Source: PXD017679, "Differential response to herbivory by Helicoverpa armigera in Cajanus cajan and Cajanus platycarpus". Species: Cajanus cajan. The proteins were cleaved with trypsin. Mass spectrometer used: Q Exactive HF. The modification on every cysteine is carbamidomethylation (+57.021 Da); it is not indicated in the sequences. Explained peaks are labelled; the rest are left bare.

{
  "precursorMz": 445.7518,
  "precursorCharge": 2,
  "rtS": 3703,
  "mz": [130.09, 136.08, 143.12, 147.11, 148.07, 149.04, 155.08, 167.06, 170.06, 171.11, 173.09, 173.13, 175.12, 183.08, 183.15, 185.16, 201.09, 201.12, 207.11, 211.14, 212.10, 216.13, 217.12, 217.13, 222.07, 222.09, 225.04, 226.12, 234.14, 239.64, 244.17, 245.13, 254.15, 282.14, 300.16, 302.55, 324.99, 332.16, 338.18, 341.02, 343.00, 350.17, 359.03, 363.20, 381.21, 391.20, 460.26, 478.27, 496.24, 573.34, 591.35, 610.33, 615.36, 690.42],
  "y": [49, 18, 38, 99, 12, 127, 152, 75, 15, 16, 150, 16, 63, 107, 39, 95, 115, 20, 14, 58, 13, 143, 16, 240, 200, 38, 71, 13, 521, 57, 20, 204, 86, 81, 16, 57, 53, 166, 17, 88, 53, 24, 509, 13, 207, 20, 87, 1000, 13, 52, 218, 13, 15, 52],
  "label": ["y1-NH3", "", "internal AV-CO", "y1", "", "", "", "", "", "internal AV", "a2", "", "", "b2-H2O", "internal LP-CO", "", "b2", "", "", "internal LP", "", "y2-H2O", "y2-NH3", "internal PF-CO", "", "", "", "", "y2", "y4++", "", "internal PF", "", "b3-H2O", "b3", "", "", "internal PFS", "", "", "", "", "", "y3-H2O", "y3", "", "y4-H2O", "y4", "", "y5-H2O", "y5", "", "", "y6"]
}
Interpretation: EAVLPFSK
Match confidence: almost certain
Calculated mass: 889.4909 Da | Mass error: -2.1 ppm | Matched intensity: 66% | Backbone bonds with an ion: 6 of 7 | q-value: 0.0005 | Source protein: Carbamoyl-phosphate synthase large chain (KK1_014037, A0A151SV23) | Taxon: Cajanus cajan | Residues the ladder does not order: E1-A2